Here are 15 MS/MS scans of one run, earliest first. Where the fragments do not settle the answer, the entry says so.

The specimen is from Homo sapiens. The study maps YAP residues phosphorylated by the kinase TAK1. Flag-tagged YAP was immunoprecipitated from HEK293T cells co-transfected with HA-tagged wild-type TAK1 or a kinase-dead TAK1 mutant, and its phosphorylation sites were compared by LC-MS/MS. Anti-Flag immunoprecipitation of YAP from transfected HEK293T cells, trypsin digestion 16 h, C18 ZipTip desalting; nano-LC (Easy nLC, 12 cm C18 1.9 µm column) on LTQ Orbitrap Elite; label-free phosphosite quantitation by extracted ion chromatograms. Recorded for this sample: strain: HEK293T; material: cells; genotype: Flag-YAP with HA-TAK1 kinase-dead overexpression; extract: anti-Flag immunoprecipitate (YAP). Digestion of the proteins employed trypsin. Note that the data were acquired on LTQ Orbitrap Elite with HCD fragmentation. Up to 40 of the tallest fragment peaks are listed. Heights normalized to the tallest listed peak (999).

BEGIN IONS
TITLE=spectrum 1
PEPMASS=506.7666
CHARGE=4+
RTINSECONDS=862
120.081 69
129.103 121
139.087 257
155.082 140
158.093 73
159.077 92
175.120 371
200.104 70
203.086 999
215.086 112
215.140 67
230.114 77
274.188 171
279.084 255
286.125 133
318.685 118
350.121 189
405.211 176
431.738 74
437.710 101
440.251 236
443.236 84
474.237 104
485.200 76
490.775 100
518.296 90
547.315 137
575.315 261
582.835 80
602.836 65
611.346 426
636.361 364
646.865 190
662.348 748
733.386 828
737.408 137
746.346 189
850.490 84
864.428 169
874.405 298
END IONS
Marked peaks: 175.120: y1 +R, 274.188: y2 +V, 636.361: y5 +PQH, 318.685: y5^2, 737.408: y6 +T, 850.490: y7 +L, 443.236: b4, 746.346: b7 +STD, 874.405: b9 +AG, 437.710: b9^2, 158.093: y1-NH3, 200.104: internal AGA, 230.114: internal AGT, 440.251: internal LTPQ
Candidate sequences:
  SRQASTDAGTAGALTPQHVR (prob. 90%)
Cleavages seen: 8 of 19
Precursor neutral mass: 2023.037 Da

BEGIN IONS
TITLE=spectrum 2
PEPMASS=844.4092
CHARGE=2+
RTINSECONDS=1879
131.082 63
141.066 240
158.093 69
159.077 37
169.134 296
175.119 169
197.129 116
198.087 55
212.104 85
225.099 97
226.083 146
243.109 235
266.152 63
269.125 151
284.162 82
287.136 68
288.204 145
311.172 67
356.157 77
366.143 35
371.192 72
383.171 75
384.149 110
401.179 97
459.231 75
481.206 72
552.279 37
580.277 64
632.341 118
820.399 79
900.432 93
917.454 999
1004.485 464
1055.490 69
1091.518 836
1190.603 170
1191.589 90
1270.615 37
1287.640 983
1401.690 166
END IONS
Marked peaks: 175.119: y1 +R, 288.204: y2 +L, 632.341: y5 +SQE, 820.399: y7 +GM, 917.454: y8 +P, 459.231: y8^2, 1004.485: y9 +S, 1091.518: y10 +S, 1287.640: y12 +PV, 1401.690: y13 +N, 159.077: b2 +GT, 287.136: b3 +Q, 401.179: b4 +N, 158.093: y1-NH3, 900.432: y8-NH3, 1270.615: y12-NH3, 141.066: b2-H2O, 269.125: b3-H2O, 383.171: b4-H2O, 384.149: b4-NH3, 481.206: b5-NH3, 580.277: b6-NH3, 131.082: a2, 169.134: internal PV-CO, 197.129: internal PV, 212.104: internal NP, 243.109: internal QN, 266.152: internal PVS-H2O, 284.162: internal PVS, 311.172: internal NPV, 371.192: internal QEL
Candidate sequences:
  GTQNPVSSPGMSQELR (prob. 99%)
Cleavages seen: 10 of 15
Precursor neutral mass: 1686.804 Da

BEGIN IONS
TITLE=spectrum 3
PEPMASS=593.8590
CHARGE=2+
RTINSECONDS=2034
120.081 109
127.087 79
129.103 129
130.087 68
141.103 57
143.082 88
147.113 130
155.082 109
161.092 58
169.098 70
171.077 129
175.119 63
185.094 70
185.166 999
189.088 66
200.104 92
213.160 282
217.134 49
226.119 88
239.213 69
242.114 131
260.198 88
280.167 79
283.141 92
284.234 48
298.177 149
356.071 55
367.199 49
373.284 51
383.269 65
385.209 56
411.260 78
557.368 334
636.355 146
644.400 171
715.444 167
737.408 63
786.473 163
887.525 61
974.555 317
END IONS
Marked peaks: 147.113: y1 +K, 260.198: y2 +I, 373.284: y3 +L, 557.368: y5 +PS, 644.400: y6 +S, 715.444: y7 +A, 786.473: y8 +A, 887.525: y9 +T, 974.555: y10 +S, 213.160: b2 +LV, 129.103: y1-H2O, 130.087: y1-NH3, 185.166: a2, 143.082: internal AA, 161.092: internal ST-CO, 171.077: internal ST-H2O, 185.094: internal SP, 189.088: internal ST, 280.167: internal PSL-H2O, 298.177: internal PSL, 385.209: internal SPSL, 411.260: internal PSLI
Candidate sequences:
  LVSTAASPSLIK (prob. 99%)
Cleavages seen: 9 of 11
Precursor neutral mass: 1185.703 Da

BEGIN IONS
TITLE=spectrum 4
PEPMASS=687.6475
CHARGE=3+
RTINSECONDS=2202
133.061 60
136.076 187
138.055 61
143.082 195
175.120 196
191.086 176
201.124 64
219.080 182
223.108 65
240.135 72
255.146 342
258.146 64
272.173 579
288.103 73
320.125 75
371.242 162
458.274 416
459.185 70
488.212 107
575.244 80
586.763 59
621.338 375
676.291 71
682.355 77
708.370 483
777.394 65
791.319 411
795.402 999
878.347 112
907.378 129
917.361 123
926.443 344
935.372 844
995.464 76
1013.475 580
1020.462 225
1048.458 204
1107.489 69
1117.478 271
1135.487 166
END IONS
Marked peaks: 175.120: y1 +R, 272.173: y2 +P, 371.242: y3 +V, 458.274: y4 +S, 621.338: y5 +Y, 708.370: y6 +S, 795.402: y7 +S, 926.443: y8 +M, 1013.475: y9 +S, 488.212: b4, 575.244: b5 +S, 676.291: b6 +T, 791.319: b7 +D, 878.347: b8 +S, 935.372: b9 +G, 1048.458: b10 +L, 1135.487: b11 +S, 255.146: y2-NH3, 777.394: y7-H2O, 995.464: y9-H2O, 917.361: b9-H2O, 459.185: b9-H2O^2, 1117.478: b11-H2O, 907.378: a9, 1020.462: a10, 1107.489: a11, 191.086: internal SM-CO, 201.124: internal LS, 219.080: internal SM, 240.135: internal SGL-H2O, 258.146: internal SGL, 136.076: imm Y
Candidate sequences:
  SRDESTDSGLSMSSYSVPR (prob. 99%)
Cleavages seen: 15 of 18
Precursor neutral mass: 2059.921 Da

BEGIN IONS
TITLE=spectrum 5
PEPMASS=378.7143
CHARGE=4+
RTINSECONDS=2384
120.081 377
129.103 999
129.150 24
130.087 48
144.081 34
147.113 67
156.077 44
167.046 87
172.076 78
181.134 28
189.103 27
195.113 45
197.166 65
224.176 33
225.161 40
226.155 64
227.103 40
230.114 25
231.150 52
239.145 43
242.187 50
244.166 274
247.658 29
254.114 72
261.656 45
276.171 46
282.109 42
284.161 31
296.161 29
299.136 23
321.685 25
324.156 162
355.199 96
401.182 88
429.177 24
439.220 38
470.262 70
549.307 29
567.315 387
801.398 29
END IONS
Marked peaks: 147.113: y1 +K, 244.166: y2 +P, 470.262: y4 +PE, 567.315: y5 +P, 284.161: y5^2, 242.187: b2 +KL, 129.103: y1-H2O, 130.087: y1-NH3, 226.155: y2-H2O, 355.199: y3-H2O, 549.307: y5-H2O, 224.176: b2-H2O, 225.161: b2-NH3, 282.109: internal PD(-h2o)S, 324.156: internal PPE, 429.177: internal PD(-h2o)SF, 120.081: imm F
Candidate sequences:
  KLPD(-h2o)SFFKPPEPK (prob. 20%)
  KLPDS(-h2o)FFKPPEPK (prob. 15%)
  other (prob. 65%)
Precursor neutral mass: 1510.828 Da

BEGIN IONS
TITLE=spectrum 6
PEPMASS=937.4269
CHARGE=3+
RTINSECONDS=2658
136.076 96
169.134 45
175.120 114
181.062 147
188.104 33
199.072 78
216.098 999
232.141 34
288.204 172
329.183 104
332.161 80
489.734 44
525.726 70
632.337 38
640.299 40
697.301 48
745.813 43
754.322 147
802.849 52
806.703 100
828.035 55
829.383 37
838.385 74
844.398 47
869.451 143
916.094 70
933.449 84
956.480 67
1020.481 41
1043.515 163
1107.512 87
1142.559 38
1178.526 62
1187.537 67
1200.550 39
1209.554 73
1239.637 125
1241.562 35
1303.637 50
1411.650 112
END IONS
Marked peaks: 175.120: y1 +R, 288.204: y2 +L, 632.337: y5 +SQE, 933.449: y8 +PGM(ox), 1020.481: y9 +S, 1107.512: y10 +S, 1303.637: y12 +PV, 828.035: y23^3, 216.098: b2 +SQ, 329.183: b3 +L, 869.451: y8-CH4SO, 956.480: y9-CH4SO, 1043.515: y10-CH4SO, 1239.637: y12-CH4SO, 199.072: b2-NH3, 188.104: a2, 916.094: p-CH4SO^3
Candidate sequences:
  SQLPTLEQDGGTQNPVSSPGM(ox)SQELR, carrying a calcium ion in place of two protons (+37.947 Da) at an undetermined site (prob. 35%)
  SQLPTLEQDGGTQNPVSSP(ox)GMSQELR and a calcium ion in place of two protons (+37.947 Da), position not fixed by the fragments (prob. 5%)
  other (prob. 60%)
Precursor neutral mass: 2809.259 Da

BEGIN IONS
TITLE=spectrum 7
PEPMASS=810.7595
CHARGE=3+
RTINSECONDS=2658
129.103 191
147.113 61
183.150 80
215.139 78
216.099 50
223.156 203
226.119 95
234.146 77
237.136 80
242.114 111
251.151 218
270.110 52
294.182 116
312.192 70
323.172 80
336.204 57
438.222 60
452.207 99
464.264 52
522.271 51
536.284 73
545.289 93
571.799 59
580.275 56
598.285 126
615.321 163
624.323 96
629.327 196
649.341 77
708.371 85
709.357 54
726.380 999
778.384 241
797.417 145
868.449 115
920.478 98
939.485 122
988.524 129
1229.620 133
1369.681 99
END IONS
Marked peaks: 147.113: y1 +K, 629.327: y5, 726.380: y6 +P, 797.417: y7 +A, 868.449: y8 +A, 939.485: y9 +A, 237.136: b2 +VH, 336.204: b3 +V, 464.264: b4 +Q, 649.341: b6 +GQ, 778.384: b7 +E, 438.222: b8^2 +P, 988.524: b9 +L, 545.289: b10^2 +T, 624.323: b12^2 +AS, 129.103: y1-H2O, 708.371: y6-H2O, 709.357: y6-NH3, 536.284: b10-H2O^2, 571.799: b11-H2O^2, 1229.620: b12-H2O, 615.321: b12-H2O^2, 215.139: internal LT, 226.119: internal PQ, 294.182: internal PLT-H2O, 312.192: internal PLT, 323.172: internal PPQ, 580.275: internal PPQEQ
Candidate sequences:
  VHVQGQEPLTASMLAAAPPQEQK (prob. 99%)
Cleavages seen: 15 of 22
Precursor neutral mass: 2429.257 Da

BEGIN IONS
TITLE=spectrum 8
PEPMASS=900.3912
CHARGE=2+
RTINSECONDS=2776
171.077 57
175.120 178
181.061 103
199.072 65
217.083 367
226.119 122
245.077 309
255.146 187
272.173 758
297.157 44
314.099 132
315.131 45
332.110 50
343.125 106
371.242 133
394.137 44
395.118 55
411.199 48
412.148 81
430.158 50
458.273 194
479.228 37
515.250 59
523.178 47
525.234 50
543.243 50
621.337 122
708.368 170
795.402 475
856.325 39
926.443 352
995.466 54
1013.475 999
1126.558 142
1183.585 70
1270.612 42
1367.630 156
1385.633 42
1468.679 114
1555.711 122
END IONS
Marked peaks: 175.120: y1 +R, 272.173: y2 +P, 371.242: y3 +V, 458.273: y4 +S, 621.337: y5 +Y, 708.368: y6 +S, 795.402: y7 +S, 926.443: y8 +M, 1013.475: y9 +S, 1126.558: y10 +L, 1183.585: y11 +G, 1270.612: y12 +S, 1367.630: y13 +D(-h2o), 1468.679: y14 +T, 1555.711: y15 +S, 245.077: b2 +DE, 332.110: b3 +S, 255.146: y2-NH3, 995.466: y9-H2O, 314.099: b3-H2O, 217.083: a2, 171.077: internal TD(-h2o)-CO, 181.061: internal TD(-h2o)-H2O, 199.072: internal TD(-h2o), 343.125: internal TD(-h2o)SG
Candidate sequences:
  DESTD(-h2o)SGLSMSSYSVPR (prob. 60%)
  DEST(-h2o)DSGLSMSSYSVPR (prob. 25%)
Precursor neutral mass: 1798.768 Da

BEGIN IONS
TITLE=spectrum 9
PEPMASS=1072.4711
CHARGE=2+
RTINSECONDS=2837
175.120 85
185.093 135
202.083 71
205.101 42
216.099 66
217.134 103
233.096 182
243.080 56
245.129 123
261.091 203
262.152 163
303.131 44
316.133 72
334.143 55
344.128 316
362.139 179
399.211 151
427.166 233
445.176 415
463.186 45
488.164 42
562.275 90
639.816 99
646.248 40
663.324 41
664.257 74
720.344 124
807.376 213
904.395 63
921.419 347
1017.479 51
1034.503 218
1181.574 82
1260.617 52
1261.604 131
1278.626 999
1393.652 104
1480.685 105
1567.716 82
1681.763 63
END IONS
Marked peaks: 175.120: y1 +R, 262.152: y2 +S, 399.211: y3 +H, 562.275: y4 +Y, 663.324: y5 +T, 720.344: y6 +G, 807.376: y7 +S, 921.419: y8 +N, 1034.503: y9 +L, 1181.574: y10 +F, 1278.626: y11 +P, 639.816: y11^2, 1393.652: y12 +D, 1480.685: y13 +S, 1567.716: y14 +S, 1681.763: y15 +N, 261.091: b2 +(fo)-TM, 362.139: b3 +T, 463.186: b4 +T, 664.257: b6 +NS, 904.395: y8-NH3, 1017.479: y9-NH3, 1260.617: y11-H2O, 1261.604: y11-NH3, 243.080: b2-H2O, 344.128: b3-H2O, 445.176: b4-H2O, 646.248: b6-H2O, 233.096: a2, 334.143: a3, 202.083: internal NS, 216.099: internal TN, 217.134: internal PF-CO, 245.129: internal PF, 303.131: internal TNS
Candidate sequences:
  (fo)-TMTTNSSDPFLNSGTYHSR (prob. 85%)
  other (prob. 15%)
Cleavages seen: 17 of 18
Precursor neutral mass: 2142.928 Da

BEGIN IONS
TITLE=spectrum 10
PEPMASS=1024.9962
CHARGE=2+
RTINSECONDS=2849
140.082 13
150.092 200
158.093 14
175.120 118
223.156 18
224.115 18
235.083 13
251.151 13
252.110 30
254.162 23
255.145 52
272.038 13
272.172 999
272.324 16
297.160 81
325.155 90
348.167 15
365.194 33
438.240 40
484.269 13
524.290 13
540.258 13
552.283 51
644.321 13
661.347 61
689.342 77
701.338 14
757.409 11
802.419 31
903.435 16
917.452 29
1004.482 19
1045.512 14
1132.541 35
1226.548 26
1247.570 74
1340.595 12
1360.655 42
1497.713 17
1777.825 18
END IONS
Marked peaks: -
Candidate sequences: not identified
Precursor neutral mass: 2047.978 Da

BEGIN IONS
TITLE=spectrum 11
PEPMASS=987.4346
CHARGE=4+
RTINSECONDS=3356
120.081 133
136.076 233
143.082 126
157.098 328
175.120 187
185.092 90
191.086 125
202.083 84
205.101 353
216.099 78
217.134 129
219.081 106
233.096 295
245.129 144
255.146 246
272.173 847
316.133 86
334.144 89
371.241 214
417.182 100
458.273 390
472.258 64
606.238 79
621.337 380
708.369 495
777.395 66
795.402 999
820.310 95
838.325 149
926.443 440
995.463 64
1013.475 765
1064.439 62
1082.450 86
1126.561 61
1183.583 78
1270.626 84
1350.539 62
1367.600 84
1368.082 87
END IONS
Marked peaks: 175.120: y1 +R, 272.173: y2 +P, 371.241: y3 +V, 458.273: y4 +S, 621.337: y5 +Y, 708.369: y6 +S, 795.402: y7 +S, 926.443: y8 +M, 1013.475: y9 +S, 1126.561: y10 +L, 1183.583: y11 +G, 233.096: b2 +TM, 334.144: b3 +T, 838.325: b8, 255.146: y2-NH3, 777.395: y7-H2O, 995.463: y9-H2O, 316.133: b3-H2O, 417.182: b4-H2O, 820.310: b8-H2O, 205.101: a2, 191.086: internal SM-CO, 202.083: internal NS, 216.099: internal TN, 219.081: internal SM, 120.081: imm F, 136.076: imm Y
Candidate sequences:
  TMTTNSSDP(ox)FLNSGTYH(ox)SRDESTDSGLSMSSYSVPR (prob. 40%)
  other (prob. 60%)
Precursor neutral mass: 3945.709 Da

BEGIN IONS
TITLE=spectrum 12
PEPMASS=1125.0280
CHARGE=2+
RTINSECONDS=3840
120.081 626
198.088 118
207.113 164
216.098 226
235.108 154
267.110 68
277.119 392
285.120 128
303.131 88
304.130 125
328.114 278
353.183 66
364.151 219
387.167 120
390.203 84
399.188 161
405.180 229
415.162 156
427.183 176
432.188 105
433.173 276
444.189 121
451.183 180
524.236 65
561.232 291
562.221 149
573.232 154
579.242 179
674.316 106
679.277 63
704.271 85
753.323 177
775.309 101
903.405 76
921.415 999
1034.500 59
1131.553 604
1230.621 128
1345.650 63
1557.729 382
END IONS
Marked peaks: 753.323: y6, 921.415: y8 +PA, 1034.500: y9 +L, 1131.553: y10 +P, 1230.621: y11 +V, 1345.650: y12 +D, 1557.729: y14 +PD, 216.098: b2 +QS, 303.131: b3 +S, 579.242: b5 +FE, 364.151: y3-NH3, 679.277: y5-NH3, 903.405: y8-H2O, 198.088: b2-H2O, 285.120: b3-H2O, 432.188: b4-H2O, 433.173: b4-NH3, 561.232: b5-H2O, 562.221: b5-NH3, 674.316: b6-H2O, 207.113: internal SF-CO, 235.108: internal SF, 277.119: internal FE, 328.114: internal PDD, 390.203: internal FEI, 427.183: internal PDDV, 444.189: internal AGWE, 451.183: internal SSFE, 524.236: internal PDDVP, 704.271: internal PAGWEM(diox), 120.081: imm F
Candidate sequences:
  QSSFEIPDDVPLPAGWEM(diox)AK (prob. 65%)
  QSSFEIPDDVPLPAGW(diox)EMAK (prob. 20%)
Precursor neutral mass: 2248.041 Da

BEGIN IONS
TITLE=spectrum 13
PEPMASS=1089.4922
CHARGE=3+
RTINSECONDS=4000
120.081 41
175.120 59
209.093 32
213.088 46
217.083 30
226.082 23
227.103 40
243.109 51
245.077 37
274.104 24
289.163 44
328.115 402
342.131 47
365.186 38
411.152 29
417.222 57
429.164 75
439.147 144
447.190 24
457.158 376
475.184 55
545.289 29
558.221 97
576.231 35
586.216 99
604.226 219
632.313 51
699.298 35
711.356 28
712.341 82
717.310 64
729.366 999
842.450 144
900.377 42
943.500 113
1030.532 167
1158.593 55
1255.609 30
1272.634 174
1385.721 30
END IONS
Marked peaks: 175.120: y1 +R, 289.163: y2 +N, 417.222: y3 +Q, 632.313: y5 +SQ, 729.366: y6 +P, 365.186: y6^2, 842.450: y7 +L, 943.500: y8 +T, 1030.532: y9 +S, 1158.593: y10 +Q, 1272.634: y11 +N, 1385.721: y12 +I, 227.103: b2 +(fo)-TP, 342.131: b3 +D, 457.158: b4 +D, 604.226: b5 +F, 717.310: b6 +L, 711.356: y6-H2O, 712.341: y6-NH3, 1255.609: y11-NH3, 209.093: b2-H2O, 439.147: b4-H2O, 586.216: b5-H2O, 699.298: b6-H2O, 900.377: b8-H2O, 429.164: a4, 576.231: a5, 213.088: internal PD, 217.083: internal DT, 243.109: internal NQ, 245.077: internal DE, 274.104: internal DTG, 328.115: internal PDD, 475.184: internal PDDF, 120.081: imm F
Candidate sequences:
  (fo)-TPDDFLNSVDEMDTGDTINQSTLPSQQNR (prob. 85%)
  other (prob. 15%)
Cleavages seen: 16 of 28
Precursor neutral mass: 3265.455 Da

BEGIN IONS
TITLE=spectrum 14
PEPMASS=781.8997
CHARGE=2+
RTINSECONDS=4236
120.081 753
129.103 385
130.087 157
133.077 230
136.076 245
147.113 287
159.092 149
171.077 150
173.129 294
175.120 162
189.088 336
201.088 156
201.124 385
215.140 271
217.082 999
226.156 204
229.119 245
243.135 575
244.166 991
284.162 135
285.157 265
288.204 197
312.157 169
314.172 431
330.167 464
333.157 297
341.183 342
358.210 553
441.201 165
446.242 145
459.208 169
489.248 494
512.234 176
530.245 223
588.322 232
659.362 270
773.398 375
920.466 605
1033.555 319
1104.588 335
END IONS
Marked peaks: 147.113: y1 +K, 244.166: y2 +P, 358.210: y3 +N, 489.248: y4 +M, 588.322: y5 +V, 659.362: y6 +A, 773.398: y7 +N, 920.466: y8 +F, 1033.555: y9 +L, 1104.588: y10 +A, 217.082: b2 +TD, 330.167: b3 +L, 459.208: b4 +E, 530.245: b5 +A, 129.103: y1-H2O, 130.087: y1-NH3, 226.156: y2-H2O, 341.183: y3-NH3, 312.157: b3-H2O, 441.201: b4-H2O, 512.234: b5-H2O, 189.088: a2, 201.088: internal EA, 201.124: internal DL-CO, 215.140: internal LE-CO, 229.119: internal DL, 243.135: internal LE, 285.157: internal NAV, 314.172: internal LEA, 333.157: internal FNA, 446.242: internal ALFN, 120.081: imm F
Candidate sequences:
  TDLEALFNAVMNPK (prob. 99%)
Cleavages seen: 12 of 13
Precursor neutral mass: 1561.785 Da

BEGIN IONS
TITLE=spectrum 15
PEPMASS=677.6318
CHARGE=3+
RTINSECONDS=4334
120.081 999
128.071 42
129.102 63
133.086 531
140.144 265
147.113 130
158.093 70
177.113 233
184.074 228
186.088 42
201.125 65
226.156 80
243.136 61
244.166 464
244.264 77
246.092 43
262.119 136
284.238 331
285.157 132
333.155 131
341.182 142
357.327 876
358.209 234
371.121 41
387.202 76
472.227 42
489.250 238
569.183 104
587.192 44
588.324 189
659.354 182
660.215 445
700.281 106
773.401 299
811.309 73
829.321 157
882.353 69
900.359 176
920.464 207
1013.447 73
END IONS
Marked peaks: 147.113: y1 +K, 244.166: y2 +P, 358.209: y3 +N, 489.250: y4 +M, 588.324: y5 +V, 659.354: y6 +A, 773.401: y7 +N, 387.202: y7^2, 920.464: y8 +F, 129.102: y1-H2O, 226.156: y2-H2O, 341.182: y3-NH3, 472.227: y4-NH3, 371.121: b4-H3PO4, 587.192: b6-H3PO4, 700.281: b7-H3PO4, 829.321: b8-H3PO4, 900.359: b9-H3PO4, 1013.447: b10-H3PO4, 158.093: internal NA-CO, 186.088: internal NA, 243.136: internal LE, 246.092: internal MN, 262.119: internal FN, 285.157: internal NAV, 333.155: internal FNA, 120.081: imm F
Candidate sequences:
  GDS(ph)ETDLEALFNAVMNPK (prob. 65%)
  GDSET(ph)DLEALFNAVMNPK (prob. 25%)
Precursor neutral mass: 2029.874 Da